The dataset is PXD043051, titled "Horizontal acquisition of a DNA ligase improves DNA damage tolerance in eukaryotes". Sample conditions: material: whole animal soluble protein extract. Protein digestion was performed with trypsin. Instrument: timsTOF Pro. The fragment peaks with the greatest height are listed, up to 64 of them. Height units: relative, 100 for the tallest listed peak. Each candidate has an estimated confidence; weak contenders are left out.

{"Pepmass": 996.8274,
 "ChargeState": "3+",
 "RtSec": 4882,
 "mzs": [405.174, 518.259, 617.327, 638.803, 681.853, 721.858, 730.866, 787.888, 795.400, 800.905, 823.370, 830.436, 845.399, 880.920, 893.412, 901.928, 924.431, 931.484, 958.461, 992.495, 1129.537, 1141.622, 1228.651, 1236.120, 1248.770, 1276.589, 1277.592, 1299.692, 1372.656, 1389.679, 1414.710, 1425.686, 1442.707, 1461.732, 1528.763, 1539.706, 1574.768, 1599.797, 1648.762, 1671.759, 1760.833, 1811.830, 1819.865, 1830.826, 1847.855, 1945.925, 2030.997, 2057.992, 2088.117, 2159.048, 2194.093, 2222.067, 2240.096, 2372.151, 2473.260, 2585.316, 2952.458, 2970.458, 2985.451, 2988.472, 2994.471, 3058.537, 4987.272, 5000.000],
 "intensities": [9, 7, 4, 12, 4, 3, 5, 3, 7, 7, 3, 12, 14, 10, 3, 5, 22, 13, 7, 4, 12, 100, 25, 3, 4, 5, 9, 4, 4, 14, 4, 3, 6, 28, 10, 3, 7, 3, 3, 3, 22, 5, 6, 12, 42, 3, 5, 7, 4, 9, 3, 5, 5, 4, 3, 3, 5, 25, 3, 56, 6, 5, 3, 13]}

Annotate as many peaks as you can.
  405.17 y3 +DDR
  518.26 y4 +I
  617.33 y5 +V
  830.44 y7 +VN
  931.48 y8 +T
  1141.62 y10 +PL
  1228.65 y11 +S
  1299.69 y12 +A
  1414.71 y13 +D
  1528.76 y14 +N
  1599.80 y15 +A
  2031.00 y19
  2194.09 y20 +Y
  795.40 b7
  958.46 b8 +Y
  1129.54 b10 +GN
  1276.59 b11 +F
  638.80 b11(2+)
  1389.68 b12 +L
  730.87 b13(2+) +A
  1574.77 b14 +N
  787.89 b14(2+)
  845.40 b15(2+) +D
  1760.83 b16 +A
  880.92 b16(2+)
  1847.86 b17 +S
  924.43 b17(2+)
  2057.99 b19 +PL
  2159.05 b20 +T
  2372.15 b22 +VN
  1236.12 b23(2+) +V
  1372.66 b12-NH3
  1442.71 b13-H2O
  721.86 b13-H2O(2+)
  1671.76 b15-H2O
  1830.83 b17-NH3
  2240.10 b21-H2O
  1819.87 a17
  2988.47 p

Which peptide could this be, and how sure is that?
LHLQSTDYGNFLANDASPLTVNVIDDR
Probability correct: 0.99

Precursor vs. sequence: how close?
Error -0.7 ppm vs. calculated m/z 996.8281.